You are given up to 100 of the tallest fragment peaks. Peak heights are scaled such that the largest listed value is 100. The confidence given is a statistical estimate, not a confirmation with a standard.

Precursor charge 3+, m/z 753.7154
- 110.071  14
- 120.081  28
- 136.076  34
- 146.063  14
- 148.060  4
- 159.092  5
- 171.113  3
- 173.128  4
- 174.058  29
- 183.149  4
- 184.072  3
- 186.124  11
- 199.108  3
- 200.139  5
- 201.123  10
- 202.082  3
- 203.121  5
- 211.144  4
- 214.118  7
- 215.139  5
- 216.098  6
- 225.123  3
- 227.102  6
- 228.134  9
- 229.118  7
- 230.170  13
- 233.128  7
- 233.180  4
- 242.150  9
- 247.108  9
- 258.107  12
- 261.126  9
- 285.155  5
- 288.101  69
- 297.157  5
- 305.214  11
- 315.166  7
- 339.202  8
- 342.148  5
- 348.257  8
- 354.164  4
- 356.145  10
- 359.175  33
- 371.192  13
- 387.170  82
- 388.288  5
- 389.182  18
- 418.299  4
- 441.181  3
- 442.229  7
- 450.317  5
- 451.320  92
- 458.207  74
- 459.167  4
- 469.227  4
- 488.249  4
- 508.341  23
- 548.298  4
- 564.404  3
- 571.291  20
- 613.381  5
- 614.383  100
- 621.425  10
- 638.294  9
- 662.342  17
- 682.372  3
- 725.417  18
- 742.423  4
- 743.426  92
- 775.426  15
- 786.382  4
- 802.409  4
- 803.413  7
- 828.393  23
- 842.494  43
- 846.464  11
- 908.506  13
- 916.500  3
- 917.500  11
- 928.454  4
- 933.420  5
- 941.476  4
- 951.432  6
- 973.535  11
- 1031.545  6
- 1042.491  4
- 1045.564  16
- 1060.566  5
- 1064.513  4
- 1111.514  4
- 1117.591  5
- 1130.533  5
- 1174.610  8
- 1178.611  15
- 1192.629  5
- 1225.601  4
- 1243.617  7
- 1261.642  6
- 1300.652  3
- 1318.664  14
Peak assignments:
y(1): 451.320
y(2): 614.383
y(3): 743.426
y(4): 842.494
y(5): 973.535
y(6): 1060.566
y(7): 1117.591
y(8): 1174.610
y(9): 1261.642
y(10): 1318.664
b(1): 174.058
b(2): 288.101
b(3): 387.170
b(4): 458.207
b(5): 571.291
b(7): 828.393
b(8): 941.476
y(3)-H2O: 725.417
y(10)-H2O: 1300.652
b(4)-NH3: 441.181
a(1): 146.063
a(3): 359.175
int(VA): 171.113
int(GSG-H2O): 184.072
int(NV-CO): 186.124
int(VE-CO): 201.123
int(GSG): 202.082
int(NV): 214.118
int(VE): 229.118
int(LQ): 242.150
int(QE): 258.107
int(NVA): 285.155
int(LGSG): 315.166
int(LQE): 371.192
int(ALQE): 442.229
imm Y: 136.076
cleaved tag: 305.214
Hits:
#1 [Acetyl]-MNVALQELGSGGSMVEYK[TMTpro] - confident
Molecular formula: C91[13C]7H160N22[15N]2O32S2
Calculated monoisotopic mass: 2258.1247 Da
Backbone bonds with an ion: 16 of 17
Taxon: Rattus norvegicus
Measured neutral mass: 2258.124 Da
Order taken from the database: Q6-E7

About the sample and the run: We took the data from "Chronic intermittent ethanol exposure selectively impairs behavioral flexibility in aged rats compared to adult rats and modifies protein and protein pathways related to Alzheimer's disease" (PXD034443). Sample source (organism): Rattus norvegicus. Experimental condition: material: hippocampus; time: young adult (8 weeks old at start); tmt mix: ethanol gavage and water gavage rats; fraction: 21. Proteins were subjected to digestion with trypsin. Spectrometer: Q Exactive HF.